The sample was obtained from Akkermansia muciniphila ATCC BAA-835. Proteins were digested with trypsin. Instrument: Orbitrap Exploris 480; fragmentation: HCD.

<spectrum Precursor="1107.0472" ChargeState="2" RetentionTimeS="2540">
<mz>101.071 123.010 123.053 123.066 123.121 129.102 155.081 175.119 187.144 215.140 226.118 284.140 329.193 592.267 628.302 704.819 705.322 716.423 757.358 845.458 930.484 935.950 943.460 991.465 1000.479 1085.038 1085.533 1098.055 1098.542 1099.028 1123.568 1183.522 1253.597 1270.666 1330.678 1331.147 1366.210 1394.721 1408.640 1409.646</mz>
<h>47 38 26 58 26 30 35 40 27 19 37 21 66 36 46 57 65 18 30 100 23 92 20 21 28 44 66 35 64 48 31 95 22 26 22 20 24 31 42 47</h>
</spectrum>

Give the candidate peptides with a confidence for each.
TLQPWMSVFYDETGAVGRR
Confidence in the match: 99%

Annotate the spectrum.
101.071 immonium Q, 175.119 y1, 187.144 a2, 215.140 b2, 716.423 y7, 757.358 b6, 845.458 y8, 935.950 y16 2+, 943.460 b8, 991.465 y17-NH3 2+, 1098.055 precursor-H2O 2+, 1098.542 precursor-NH3 2+, 1123.568 y10, 1253.597 b10